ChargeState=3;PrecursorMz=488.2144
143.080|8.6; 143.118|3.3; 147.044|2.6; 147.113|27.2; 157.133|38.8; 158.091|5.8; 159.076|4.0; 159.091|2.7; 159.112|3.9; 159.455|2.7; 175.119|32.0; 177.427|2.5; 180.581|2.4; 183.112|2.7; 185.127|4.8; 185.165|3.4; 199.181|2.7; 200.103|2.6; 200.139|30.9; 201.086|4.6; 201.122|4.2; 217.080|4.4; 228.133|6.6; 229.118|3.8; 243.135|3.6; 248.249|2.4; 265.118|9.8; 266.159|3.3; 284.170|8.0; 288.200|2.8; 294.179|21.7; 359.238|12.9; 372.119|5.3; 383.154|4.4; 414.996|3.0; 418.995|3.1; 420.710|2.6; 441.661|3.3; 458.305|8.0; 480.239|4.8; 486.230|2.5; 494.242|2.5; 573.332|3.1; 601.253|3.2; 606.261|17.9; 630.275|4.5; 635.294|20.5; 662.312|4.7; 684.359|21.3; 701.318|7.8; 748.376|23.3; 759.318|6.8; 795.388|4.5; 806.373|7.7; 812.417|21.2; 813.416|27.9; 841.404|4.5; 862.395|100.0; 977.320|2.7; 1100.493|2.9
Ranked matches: {"ALQEMMSADSDHK": "99%"}
Modified residues: none
Molecular formula: C58H95N17O23S2
Theoretical neutral mass: 1461.6228 Da
Precursor mass error: -1.0 ppm
Backbone bonds with an ion: 7 of 12
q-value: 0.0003
Residues the ladder does not order: A1-L2, Q3-M6, S7-A8
Identified fragments: 147.113 y1, 157.133 a2, 185.127 b2, 200.103 y3++, 266.159 y2-H2O, 284.170 y2, 486.230 y4, 601.253 y5, 759.318 y7

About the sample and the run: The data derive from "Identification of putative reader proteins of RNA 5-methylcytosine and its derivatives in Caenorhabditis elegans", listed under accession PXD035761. The sample was sourced from Caenorhabditis elegans. Experimental condition: material: whole worm lysate, RNA bait pulldown; time: gravid adult; medium: NGM plates with E. coli HB101. Protein digestion was performed with trypsin. MS instrument: Q Exactive. Peaks come from MaxQuant's processed lists, in which most multiply charged fragments are given as 1+.